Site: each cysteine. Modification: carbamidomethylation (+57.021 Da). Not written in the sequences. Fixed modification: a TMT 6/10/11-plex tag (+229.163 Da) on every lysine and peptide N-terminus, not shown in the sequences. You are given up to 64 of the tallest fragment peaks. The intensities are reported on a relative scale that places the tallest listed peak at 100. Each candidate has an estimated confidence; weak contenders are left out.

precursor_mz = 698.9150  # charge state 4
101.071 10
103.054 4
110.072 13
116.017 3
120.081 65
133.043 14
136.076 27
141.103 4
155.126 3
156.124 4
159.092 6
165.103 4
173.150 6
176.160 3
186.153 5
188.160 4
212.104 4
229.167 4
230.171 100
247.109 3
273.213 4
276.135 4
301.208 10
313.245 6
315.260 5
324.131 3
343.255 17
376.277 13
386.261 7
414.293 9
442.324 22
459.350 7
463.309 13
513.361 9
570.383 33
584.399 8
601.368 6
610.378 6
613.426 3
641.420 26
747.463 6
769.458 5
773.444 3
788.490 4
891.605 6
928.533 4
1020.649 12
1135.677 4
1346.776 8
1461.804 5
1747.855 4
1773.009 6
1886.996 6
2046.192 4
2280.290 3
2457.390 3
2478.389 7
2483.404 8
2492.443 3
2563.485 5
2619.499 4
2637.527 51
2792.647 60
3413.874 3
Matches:
  ALVAYYQKYVDEASKK [secure, 98%]
Mods: only the fixed ones; Molecular formula: C119[13C]16H214N24[15N]4O34; Calculated mass: 2791.6295 Da; Explained intensity: 41%; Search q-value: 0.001; Organism: Homo sapiens; Neutral mass: 2791.631 Da
Ions assigned: 101.071 immonium Q, 136.076 immonium Y, 230.171 cleaved tag, 273.213 a1, 301.208 b1, 376.277 y1, 414.293 b2, 513.361 b3, 584.399 b4, 747.463 b5, 891.605 y4, 1020.649 y5, 1135.677 y6, 1773.009 b11, 2046.192 y11, 2280.290 y13, 2492.443 y15, 2792.647 precursor

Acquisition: The specimen is from Homo sapiens. Sample details: strain: iPSC line with NKX2-1 GFP and SFTPC tdTomato reporters; material: iPSC-derived alveolar epithelial type 2 cells; genotype: doxycycline-inducible KRAS G12D in AAVS1; extract: whole proteome; tmt mix: doxycycline vs vehicle. Protein cleavage by trypsin. Spectra from Q Exactive HF-X. Note that fragments of known charge are reported as if singly charged.